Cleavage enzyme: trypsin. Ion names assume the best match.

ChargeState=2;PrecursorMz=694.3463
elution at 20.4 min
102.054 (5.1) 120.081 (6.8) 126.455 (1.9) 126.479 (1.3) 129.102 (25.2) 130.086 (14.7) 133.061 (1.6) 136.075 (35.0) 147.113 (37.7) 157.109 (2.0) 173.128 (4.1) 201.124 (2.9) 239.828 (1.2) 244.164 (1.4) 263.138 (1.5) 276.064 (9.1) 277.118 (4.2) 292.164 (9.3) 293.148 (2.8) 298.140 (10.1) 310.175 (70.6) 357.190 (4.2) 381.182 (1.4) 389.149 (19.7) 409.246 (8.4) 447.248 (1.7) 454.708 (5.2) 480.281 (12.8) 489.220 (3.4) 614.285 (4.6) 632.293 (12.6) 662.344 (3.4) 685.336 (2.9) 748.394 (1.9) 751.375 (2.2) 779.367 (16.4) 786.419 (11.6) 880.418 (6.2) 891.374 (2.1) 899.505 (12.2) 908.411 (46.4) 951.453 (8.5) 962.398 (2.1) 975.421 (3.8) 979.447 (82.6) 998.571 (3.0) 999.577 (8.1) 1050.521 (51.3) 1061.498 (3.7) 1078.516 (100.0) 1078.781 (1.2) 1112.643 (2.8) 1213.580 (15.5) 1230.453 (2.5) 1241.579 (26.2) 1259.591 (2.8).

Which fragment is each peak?
102.054 = imm E, 120.081 = imm F, 129.102 = y1-H2O, 130.086 = y1-NH3, 136.075 = imm Y, 147.113 = y1, 263.138 = int(VY), 277.118 = int(FE), 292.164 = y2-H2O, 293.148 = y2-NH3, 310.175 = y2, 357.190 = b3, 381.182 = b7-H2O++, 409.246 = y3, 454.708 = b8++, 480.281 = y4, 614.285 = b6-H2O, 685.336 = precursor-H2O++, 751.375 = a7, 779.367 = b7, 880.418 = a8, 908.411 = b8, 951.453 = a9, 979.447 = b9, 1050.521 = a10, 1061.498 = b10-NH3, 1078.516 = b10, 1213.580 = y11-H2O, 1241.579 = b11

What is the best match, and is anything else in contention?
1. RAESSTFEAVYK (confidence 0.99)
Probably co-isolated: DC[Carbamidomethyl]LVIGNQSRPK (2+), giving 244.164 = y2, 276.064 = b2, 389.149 = b3, 786.419 = y7, 899.505 = y8, 998.571 = y9